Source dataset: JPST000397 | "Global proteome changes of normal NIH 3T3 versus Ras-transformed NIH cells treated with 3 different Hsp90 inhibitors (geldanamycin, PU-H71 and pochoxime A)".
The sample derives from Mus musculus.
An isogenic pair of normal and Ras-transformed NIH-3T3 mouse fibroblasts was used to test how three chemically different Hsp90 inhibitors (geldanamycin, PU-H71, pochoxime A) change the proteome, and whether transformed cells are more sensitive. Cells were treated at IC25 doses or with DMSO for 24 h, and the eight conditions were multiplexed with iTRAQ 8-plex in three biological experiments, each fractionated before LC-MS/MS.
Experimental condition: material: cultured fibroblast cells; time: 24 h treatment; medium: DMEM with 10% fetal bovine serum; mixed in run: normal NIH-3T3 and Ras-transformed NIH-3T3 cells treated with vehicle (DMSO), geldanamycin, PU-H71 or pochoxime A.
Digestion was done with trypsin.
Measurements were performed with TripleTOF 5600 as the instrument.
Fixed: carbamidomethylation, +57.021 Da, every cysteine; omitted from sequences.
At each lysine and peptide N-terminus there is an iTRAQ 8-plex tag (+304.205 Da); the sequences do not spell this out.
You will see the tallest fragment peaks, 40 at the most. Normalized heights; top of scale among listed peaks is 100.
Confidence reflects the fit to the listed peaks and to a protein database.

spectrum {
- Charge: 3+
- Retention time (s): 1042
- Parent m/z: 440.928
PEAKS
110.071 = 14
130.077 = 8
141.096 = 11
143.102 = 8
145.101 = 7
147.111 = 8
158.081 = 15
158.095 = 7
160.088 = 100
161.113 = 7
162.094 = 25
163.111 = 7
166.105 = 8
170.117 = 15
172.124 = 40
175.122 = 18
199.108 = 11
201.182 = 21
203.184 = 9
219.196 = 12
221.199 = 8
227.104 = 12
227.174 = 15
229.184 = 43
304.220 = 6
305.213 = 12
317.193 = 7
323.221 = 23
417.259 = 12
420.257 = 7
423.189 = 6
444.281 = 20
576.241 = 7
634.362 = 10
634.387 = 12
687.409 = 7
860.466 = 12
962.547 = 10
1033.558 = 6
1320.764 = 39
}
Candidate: RPEFQALR (90%)
Explained intensity: 19%
Bond coverage: 5 of 7
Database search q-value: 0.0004
Precursor neutral mass: 1319.762 Da
Fragment ions: 158.095 y1-NH3, 175.122 y1, 305.213 cleaved tag, 634.362 y5, 687.409 b3, 860.466 y7, 962.547 b5, 1033.558 b6, 1320.764 precursor